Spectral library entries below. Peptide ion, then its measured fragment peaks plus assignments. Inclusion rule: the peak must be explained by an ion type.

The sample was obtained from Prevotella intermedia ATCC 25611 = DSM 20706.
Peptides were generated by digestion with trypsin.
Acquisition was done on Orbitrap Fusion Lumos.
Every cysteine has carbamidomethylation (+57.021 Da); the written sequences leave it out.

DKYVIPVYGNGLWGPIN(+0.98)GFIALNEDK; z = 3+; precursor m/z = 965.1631
127.086 = 107 (int GP-CO)
129.102 = 122 (y1-H2O)
155.081 = 170 (int GP)
159.091 = 377 (immonium W)
169.133 = 89 (int PV-CO)
197.128 = 99 (int PV)
244.129 = 131 (b2)
262.139 = 137 (y2)
263.139 = 116 (int YV)
389.182 = 108 (b3-H2O)
407.193 = 146 (b3)
505.225 = 260 (y4)
506.261 = 245 (b4)
588.278 = 90 (int PVYGNG)
591.350 = 157 (a5)
618.310 = 204 (y5)
619.345 = 356 (b5)
666.344 = 106 (y12++)
689.346 = 419 (y6)
802.428 = 182 (y7)
815.464 = 106 (b7)
949.498 = 158 (y8)
1006.519 = 449 (y9)
1121.547 = 1000 (y10)
1206.618 = 99 (b11)
1234.630 = 161 (y11)
1319.699 = 121 (b12)
1331.682 = 349 (y12)
1388.703 = 445 (y13)
1574.781 = 146 (y14)
1575.789 = 183 (y14 13C)
Posterior probability: 99%

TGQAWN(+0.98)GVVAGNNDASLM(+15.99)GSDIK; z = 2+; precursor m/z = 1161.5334
147.112 = 156 (y1)
159.091 = 213 (immonium W)
258.123 = 164 (int AW)
260.197 = 318 (y2)
272.124 = 222 (int N(+0.98)GV)
287.134 = 1000 (b3)
340.161 = 144 (b4-H2O)
358.172 = 924 (b4)
371.192 = 153 (int N(+0.98)GVV)
516.256 = 270 (a5)
519.277 = 507 (y5)
526.239 = 169 (b5-H2O)
544.251 = 339 (b5)
602.314 = 322 (y6-CH4SO)
666.312 = 497 (y6)
715.398 = 194 (y7-CH4SO)
716.299 = 168 (b7)
779.396 = 180 (y7)
802.429 = 233 (y8-CH4SO)
815.366 = 158 (b8)
866.426 = 435 (y8)
873.466 = 295 (y9-CH4SO)
937.464 = 383 (y9)
1052.490 = 144 (y10)
1102.531 = 145 (y11-CH4SO)
1166.533 = 202 (y11)
1273.599 = 552 (y13-CH4SO)
1280.574 = 150 (y12)
1337.597 = 704 (y13)
1344.636 = 752 (y14-CH4SO)
1408.634 = 956 (y14)
1443.704 = 481 (y15-CH4SO)
1507.701 = 472 (y15)
1599.792 = 179 (y17-CH4SO)
1663.791 = 153 (y17)
1714.818 = 441 (y18-CH4SO)
1778.821 = 343 (y18)
Posterior probability: 99%

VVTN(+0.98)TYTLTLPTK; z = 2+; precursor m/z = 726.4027
136.075 = 111 (immonium Y)
147.112 = 77 (y1)
171.149 = 1000 (a2)
199.144 = 519 (b2)
201.123 = 59 (int VT)
217.082 = 92 (int TN(+0.98))
248.160 = 64 (y2)
300.119 = 74 (int TN(+0.98)T-H2O)
300.191 = 83 (b3)
318.129 = 111 (int TN(+0.98)T)
327.202 = 49 (y3-H2O)
345.213 = 686 (y3)
458.297 = 174 (y4)
559.344 = 172 (y5)
627.333 = 43 (y11++)
627.836 = 63 (y11++ 13C)
672.428 = 150 (y6)
773.476 = 230 (y7)
936.538 = 281 (y8)
1037.585 = 119 (y9)
1152.612 = 197 (y10)
1153.614 = 223 (y10 13C)
1253.659 = 327 (y11)
1254.662 = 399 (y11 13C)
Posterior probability: 99%